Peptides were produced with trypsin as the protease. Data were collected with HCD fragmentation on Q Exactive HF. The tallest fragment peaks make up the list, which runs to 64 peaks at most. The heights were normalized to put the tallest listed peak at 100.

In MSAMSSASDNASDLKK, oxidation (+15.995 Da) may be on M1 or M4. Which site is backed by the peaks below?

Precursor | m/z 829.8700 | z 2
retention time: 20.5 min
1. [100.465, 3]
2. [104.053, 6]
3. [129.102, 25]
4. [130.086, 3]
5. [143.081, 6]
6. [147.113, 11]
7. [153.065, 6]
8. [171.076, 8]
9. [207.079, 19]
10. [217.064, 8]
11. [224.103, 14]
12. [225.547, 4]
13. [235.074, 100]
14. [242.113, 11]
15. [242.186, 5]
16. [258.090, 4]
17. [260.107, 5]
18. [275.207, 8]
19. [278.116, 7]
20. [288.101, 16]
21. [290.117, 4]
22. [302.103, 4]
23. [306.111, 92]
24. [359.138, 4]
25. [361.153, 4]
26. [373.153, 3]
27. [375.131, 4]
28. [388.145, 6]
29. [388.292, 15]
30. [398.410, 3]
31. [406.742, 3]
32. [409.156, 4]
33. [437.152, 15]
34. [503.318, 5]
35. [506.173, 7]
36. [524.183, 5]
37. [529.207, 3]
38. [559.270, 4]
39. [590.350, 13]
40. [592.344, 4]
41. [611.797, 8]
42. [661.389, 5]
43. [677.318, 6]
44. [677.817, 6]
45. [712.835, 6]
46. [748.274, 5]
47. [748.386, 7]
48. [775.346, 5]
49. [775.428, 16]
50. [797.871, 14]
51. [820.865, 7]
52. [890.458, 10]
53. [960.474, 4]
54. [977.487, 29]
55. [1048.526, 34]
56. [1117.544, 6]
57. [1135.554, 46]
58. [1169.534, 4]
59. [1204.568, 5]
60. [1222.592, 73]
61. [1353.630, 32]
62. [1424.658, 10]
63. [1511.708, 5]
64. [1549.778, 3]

b2 at 235.074, b3 at 306.111 and y13 at 1353.630 can be explained by M1 but not by M4. Answer: M1 (M[Oxidation]SAMSSASDNASDLKK).

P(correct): 99%
Assignments:
- imm. M, 104.053
- y1-H2O, 129.102
- y1-NH3, 130.086
- y1, 147.113
- b2-CH4SO, 171.076
- a2, 207.079
- b2-H2O, 217.064
- b2, 235.074
- b3-CH4SO, 242.113
- internal LK, 242.186
- y2, 275.207
- a3, 278.116
- b3-H2O, 288.101
- internal SAM, 290.117
- b3, 306.111
- b4-CH4SO, 373.153
- internal ASDN, 388.145
- y3, 388.292
- a4, 409.156
- b4, 437.152
- y4, 503.318
- b5-H2O, 506.173
- b5, 524.183
- y5, 590.350
- y12^2+, 611.797
- y6, 661.389
- y13^2+, 677.318
- y13^2+ iso1, 677.817
- y14^2+, 712.835
- y7, 775.428
- precursor-CH4SO^2+, 797.871
- precursor-H2O^2+, 820.865
- y8, 890.458
- y9, 977.487
- y10, 1048.526
- y11-H2O, 1117.544
- y11, 1135.554
- y12-H2O, 1204.568
- y12, 1222.592
- y13, 1353.630
- y14, 1424.658
- y15, 1511.708